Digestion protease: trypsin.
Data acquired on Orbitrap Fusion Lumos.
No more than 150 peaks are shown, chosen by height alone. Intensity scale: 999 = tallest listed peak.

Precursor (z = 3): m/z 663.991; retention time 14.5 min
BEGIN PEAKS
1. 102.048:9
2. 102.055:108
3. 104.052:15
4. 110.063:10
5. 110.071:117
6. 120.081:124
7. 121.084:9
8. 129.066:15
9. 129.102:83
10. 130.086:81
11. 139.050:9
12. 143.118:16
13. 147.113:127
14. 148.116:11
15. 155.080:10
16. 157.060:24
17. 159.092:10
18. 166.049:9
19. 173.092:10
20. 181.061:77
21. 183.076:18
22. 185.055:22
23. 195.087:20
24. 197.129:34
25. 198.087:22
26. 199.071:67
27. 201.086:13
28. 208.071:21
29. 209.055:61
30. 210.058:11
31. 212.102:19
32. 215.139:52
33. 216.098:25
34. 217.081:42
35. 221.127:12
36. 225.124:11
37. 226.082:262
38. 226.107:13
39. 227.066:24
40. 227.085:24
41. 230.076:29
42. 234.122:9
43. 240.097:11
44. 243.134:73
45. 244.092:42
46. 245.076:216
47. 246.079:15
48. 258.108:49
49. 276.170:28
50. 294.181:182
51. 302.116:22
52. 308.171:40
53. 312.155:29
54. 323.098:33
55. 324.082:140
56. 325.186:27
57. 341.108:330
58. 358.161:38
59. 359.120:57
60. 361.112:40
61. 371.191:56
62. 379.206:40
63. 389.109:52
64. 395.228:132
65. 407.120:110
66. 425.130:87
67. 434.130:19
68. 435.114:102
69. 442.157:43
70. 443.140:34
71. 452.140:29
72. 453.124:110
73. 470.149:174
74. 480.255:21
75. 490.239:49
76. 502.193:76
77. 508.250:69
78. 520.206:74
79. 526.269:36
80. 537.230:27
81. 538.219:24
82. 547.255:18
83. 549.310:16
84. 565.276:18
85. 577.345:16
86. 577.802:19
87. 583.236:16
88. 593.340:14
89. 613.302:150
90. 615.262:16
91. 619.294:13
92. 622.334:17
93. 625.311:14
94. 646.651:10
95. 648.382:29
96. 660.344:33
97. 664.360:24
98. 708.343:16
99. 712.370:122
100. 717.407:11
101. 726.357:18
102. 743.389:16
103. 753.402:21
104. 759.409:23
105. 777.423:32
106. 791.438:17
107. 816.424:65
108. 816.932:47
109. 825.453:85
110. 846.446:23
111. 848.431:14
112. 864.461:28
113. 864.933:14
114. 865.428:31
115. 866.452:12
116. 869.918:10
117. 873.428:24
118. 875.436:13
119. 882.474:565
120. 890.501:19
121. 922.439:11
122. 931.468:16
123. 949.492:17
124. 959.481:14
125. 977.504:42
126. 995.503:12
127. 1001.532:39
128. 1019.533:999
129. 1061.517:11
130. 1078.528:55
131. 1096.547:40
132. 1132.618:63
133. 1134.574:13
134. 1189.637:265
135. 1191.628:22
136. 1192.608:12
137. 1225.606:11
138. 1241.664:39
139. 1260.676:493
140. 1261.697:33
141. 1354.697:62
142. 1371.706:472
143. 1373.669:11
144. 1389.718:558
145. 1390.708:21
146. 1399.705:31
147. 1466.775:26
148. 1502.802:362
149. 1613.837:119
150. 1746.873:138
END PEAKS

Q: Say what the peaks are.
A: y1 +K 147.113, y2 +F 294.181, y3 +T 395.228, y4 +M 526.269, y5 +S 613.302, y6 +V 712.370, y7 +L 825.453, y8 +G 882.474, y9 +H 1019.533, y10 +I 1132.618, y11 +G 1189.637, y12 +A 1260.676, y13 +E 1389.718, y14 +I 1502.802, y15++ +E 816.424, y16 +D 1746.873, b2 +EN 244.092, b3 +D 359.120, y1-H2O 129.102, y1-NH3 130.086, y2-H2O 276.170, y8-H2O 864.461, y12-NH3++ 622.334, y13-H2O 1371.706, y14-NH3++ 743.389, y15-H2O 1613.837, y16-H2O++ 864.933, y16-NH3++ 865.428, b2-H2O 226.082, b2-NH3 227.066, b3-H2O 341.108, b4-H2O 470.149, b5-H2O 583.236, a1 102.055, a2 216.098, int AG 129.066, int EA-CO 173.092, int EA-H2O 183.076, int HG 195.087, int EA 201.086, int EI-CO 215.139, int DE-CO 217.081, int EI-H2O 225.124, int ND 230.076, int EAG-H2O 240.097, int EI 243.134, int DE 245.076, int EAG 258.108, int GIH 308.171, int DEI 358.161, int IEAG 371.191, int AGIH 379.206, Imm-M 104.052, Imm-H 110.071, Imm-F 120.081, Imm-F isotope 121.084, y1 isotope 148.116, b2-H2O isotope 227.085, int DE isotope 246.079, y15++ isotope 816.932

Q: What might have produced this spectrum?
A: ENDEIEAGIHGLVSMTFK, probability 0.99

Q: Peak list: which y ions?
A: y1, y2, y3, y4, y5, y6, y7, y8, y9, y10, y11, y12, y13, y14, y15 and y16.